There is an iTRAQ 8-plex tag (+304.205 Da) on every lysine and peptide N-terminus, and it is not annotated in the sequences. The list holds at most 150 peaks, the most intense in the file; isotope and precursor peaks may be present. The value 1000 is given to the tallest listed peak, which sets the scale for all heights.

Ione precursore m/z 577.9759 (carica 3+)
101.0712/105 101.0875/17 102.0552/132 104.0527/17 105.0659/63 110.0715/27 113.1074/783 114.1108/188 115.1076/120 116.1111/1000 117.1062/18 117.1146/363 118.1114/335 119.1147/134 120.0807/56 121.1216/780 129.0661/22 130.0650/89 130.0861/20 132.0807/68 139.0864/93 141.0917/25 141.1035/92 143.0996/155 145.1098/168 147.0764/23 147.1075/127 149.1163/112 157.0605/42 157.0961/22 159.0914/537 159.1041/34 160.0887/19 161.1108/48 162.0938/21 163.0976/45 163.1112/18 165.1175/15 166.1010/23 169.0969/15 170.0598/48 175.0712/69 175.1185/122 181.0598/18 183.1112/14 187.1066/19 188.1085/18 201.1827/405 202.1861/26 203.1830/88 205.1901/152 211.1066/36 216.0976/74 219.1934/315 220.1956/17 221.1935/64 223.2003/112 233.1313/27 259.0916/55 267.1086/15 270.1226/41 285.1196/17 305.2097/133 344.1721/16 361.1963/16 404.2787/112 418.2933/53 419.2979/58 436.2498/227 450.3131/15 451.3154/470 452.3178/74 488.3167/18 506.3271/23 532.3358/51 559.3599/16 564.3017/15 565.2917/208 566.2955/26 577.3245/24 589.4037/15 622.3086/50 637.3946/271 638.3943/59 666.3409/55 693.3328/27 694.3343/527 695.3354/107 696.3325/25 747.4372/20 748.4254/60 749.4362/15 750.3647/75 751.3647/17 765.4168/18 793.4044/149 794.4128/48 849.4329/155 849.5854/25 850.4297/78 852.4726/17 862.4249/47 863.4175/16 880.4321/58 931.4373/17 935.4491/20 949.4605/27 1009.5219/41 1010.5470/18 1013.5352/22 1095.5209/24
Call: MEEVSSQWK - very high, 99%
Elemental formula: C62[13C]14H122N18[15N]2O23S
Intensity explained: 63%
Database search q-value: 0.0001
Taxon: Acanthochromis polyacanthus
Neutral mass: 1730.906 Da
Order not fixed by the main ion series: S6-Q7
Interpreted peaks:
451.3154 → y1
637.3946 → y2
436.2498 → b1
565.2917 → b2
694.3343 → b3
793.4044 → b4
880.4321 → b5
1095.5209 → b7
747.4372 → y3-H2O
748.4254 → y3-NH3
862.4249 → b5-H2O
949.4605 → b6-H2O
666.3409 → a3
101.0712 → immonium Q
102.0552 → immonium E
104.0527 → immonium M
159.0914 → immonium W
305.2097 → cleaved tag
113.1074 → reporter ion
114.1108 → reporter ion
115.1076 → reporter ion
116.1111 → reporter ion
117.1062 → reporter ion
117.1146 → reporter ion
118.1114 → reporter ion
119.1147 → reporter ion
121.1216 → reporter ion
452.3178 → y1 13C
566.2955 → b2 13C
638.3943 → y2 13C
695.3354 → b3 13C
696.3325 → b3 13C2
794.4128 → b4 13C

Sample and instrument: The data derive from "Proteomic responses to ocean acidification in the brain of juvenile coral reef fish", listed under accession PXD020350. Biological source: Acanthochromis polyacanthus. Proteolysis was carried out with trypsin. The instrument in this experiment was Q Exactive HF.